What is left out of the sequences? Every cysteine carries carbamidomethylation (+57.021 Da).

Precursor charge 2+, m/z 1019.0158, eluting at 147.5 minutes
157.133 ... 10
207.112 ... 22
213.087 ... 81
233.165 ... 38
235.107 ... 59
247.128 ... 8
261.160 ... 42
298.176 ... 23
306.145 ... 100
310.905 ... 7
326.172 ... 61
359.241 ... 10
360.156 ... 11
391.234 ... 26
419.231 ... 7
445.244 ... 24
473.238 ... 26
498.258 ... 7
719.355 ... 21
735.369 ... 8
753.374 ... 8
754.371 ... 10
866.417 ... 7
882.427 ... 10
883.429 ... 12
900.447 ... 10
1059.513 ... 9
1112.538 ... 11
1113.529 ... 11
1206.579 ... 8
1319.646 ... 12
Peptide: YAAIPGTPDTALFPDIFLD 90%
Modifications: none
Chemical formula: C97H141N19O29
Error: +1.4 ppm
Explained intensity: 51%
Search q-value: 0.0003
Annotated peaks: a2 207.112, b2 235.107, y2 247.128, b3 306.145, int. PDI 326.172, int. FPD 360.156, a4 391.234, b4 419.231, int. LFPD 473.238, int. PDTAL 498.258, y6 719.355, y7 866.417

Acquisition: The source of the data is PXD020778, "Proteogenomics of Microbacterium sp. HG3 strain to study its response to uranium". The sample was prepared from Microbacterium sp. The sample: strain: HG3. Enzyme used for proteolysis: trypsin. MS instrument: Q Exactive HF.